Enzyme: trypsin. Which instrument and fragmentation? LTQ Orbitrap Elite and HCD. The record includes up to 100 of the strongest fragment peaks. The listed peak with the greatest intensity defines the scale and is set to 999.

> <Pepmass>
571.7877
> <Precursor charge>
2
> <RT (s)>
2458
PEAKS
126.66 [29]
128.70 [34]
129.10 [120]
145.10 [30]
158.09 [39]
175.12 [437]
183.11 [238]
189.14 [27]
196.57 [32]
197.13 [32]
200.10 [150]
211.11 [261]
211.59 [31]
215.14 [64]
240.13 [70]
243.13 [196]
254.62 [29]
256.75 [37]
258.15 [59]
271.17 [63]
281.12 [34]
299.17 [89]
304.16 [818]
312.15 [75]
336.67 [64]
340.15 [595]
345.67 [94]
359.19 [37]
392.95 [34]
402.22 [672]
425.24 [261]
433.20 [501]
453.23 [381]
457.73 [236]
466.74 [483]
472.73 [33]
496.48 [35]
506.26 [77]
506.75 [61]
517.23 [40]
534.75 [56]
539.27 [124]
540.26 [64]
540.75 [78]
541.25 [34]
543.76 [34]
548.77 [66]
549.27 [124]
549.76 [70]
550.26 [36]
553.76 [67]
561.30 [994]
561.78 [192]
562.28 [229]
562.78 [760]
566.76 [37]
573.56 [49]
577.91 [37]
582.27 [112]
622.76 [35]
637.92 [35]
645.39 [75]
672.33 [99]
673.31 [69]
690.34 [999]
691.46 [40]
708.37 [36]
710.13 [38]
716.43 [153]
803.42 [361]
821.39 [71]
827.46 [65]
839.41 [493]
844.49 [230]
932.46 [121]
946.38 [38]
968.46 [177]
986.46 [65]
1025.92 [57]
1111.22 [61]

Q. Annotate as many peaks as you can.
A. 690.34 (y_5+), 561.30 (y_4+), 304.16 (y_2+), 562.78 (precursor-H2O++), 402.22 (y_6++), 340.15 (b_3+), 433.20 (y_3+), 839.41 (b_7+), 466.74 (y_7++), 175.12 (y_1+), 453.23 (b_4+), 803.42 (y_6+), 425.24 (a_4+), 211.11 (b_2+), 183.11 (a_2+), 457.73 (y_7-H2O++), 243.13 (internal-EL), 968.46 (b_8+), 932.46 (y_7+), 582.27 (b_5+), 672.33 (y_5-H2O+), 345.67 (y_5++), 312.15 (a_3+), 240.13 (internal-EK-H2O), 673.31 (y_5-NH3+), 336.67 (y_5-H2O++), 215.14 (internal-EL-CO), 258.15 (internal-EK), 158.09 (y_1-NH3+)

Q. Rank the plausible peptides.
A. [Gln->pyro-Glu]-QVELEKEER (99%)

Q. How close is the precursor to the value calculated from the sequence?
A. That is an error of -0.6 ppm, since the calculated m/z is 571.7880.

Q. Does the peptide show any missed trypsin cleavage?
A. The count is 1, after K6.